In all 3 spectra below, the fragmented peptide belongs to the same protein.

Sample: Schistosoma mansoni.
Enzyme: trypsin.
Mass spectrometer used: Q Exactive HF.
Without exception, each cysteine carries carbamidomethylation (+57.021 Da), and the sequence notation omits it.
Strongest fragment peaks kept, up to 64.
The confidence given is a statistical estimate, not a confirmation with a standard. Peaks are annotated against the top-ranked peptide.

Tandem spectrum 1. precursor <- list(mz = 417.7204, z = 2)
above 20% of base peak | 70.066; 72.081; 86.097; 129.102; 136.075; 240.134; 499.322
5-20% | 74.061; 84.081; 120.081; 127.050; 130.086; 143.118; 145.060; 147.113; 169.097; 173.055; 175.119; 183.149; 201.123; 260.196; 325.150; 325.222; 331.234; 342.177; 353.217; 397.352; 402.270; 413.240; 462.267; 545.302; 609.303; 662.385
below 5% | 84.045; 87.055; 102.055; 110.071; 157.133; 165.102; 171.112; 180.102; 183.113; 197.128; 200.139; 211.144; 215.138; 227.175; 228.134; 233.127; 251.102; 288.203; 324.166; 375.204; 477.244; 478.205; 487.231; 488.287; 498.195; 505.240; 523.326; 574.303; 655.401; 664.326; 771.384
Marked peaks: [(70.07, "Imm-P"), (84.08, "Imm-K-NH3"), (86.10, "Imm-L/I"), (129.10, "y1-H2O"), (130.09, "y1-NH3"), (136.08, "Imm-Y"), (145.06, "a2"), (147.11, "y1"), (169.10, "int PA"), (173.06, "b2"), (240.13, "int PAA"), (260.20, "y2"), (331.23, "y3"), (353.22, "int PAAI"), (402.27, "y4"), (499.32, "y5"), (662.39, "y6")]
Sequence: GDYPAAIK
P(correct): 0.99

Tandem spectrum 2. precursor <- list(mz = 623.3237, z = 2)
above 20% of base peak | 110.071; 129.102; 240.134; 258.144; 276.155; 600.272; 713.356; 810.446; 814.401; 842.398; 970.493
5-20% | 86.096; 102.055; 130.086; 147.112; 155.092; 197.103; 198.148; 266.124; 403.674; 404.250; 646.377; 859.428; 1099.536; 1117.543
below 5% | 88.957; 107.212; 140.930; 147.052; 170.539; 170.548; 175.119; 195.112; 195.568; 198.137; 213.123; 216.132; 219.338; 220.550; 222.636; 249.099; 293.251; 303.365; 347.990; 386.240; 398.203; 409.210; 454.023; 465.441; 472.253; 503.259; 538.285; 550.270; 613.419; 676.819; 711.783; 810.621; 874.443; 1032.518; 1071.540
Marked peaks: [(86.10, "Imm-L/I"), (102.06, "Imm-E"), (129.10, "y1-H2O"), (130.09, "y1-NH3"), (147.11, "y1"), (197.10, "b2-NH3"), (258.14, "y2-H2O"), (276.16, "y2"), (386.24, "y3-H2O"), (404.25, "y3"), (550.27, "b10^2+"), (600.27, "b6"), (646.38, "y5"), (713.36, "b7"), (814.40, "a8"), (842.40, "b8"), (970.49, "b9"), (1032.52, "y9"), (1071.54, "a10"), (1099.54, "b10")]
Sequence: GRAEADIEKEK
P(correct): 0.99

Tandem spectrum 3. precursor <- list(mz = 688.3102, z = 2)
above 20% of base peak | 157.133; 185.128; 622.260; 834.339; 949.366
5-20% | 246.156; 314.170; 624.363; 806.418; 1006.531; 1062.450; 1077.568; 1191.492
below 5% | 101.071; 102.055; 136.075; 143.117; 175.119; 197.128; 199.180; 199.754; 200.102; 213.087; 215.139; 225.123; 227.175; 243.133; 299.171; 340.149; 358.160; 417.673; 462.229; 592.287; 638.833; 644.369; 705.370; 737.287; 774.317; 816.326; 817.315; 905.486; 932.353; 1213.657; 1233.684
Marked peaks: [(102.06, "Imm-E"), (157.13, "a2"), (175.12, "y1"), (185.13, "b2"), (213.09, "int DP"), (215.14, "int LE-CO"), (225.12, "int LE-H2O"), (243.13, "int LE"), (246.16, "y2"), (314.17, "b3"), (340.15, "int ELD-H2O"), (358.16, "int ELD"), (417.67, "y7^2+"), (462.23, "y4"), (622.26, "y5"), (737.29, "y6"), (816.33, "y7-H2O"), (817.32, "y7-NH3"), (834.34, "y7"), (949.37, "y8"), (1062.45, "y9"), (1191.49, "y10")]
Sequence: ALELDPDCSEAR
P(correct): 0.99
Further peaks fit a co-eluting peptide: VAQATVTIMNTAR (2+), giving b3 299.17, y5 592.29, y6 705.37, y7 806.42, y8 905.49, y9 1006.53, y10 1077.57

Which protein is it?
Stress-induced-phosphoprotein 1 (G4VPU9).

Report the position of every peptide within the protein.
GRAEADIEKEK (2-12), GDYPAAIK (155-162), ALELDPDCSEAR (235-246).

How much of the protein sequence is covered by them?
The protein has 319 residues and they cover 31 of them (10%).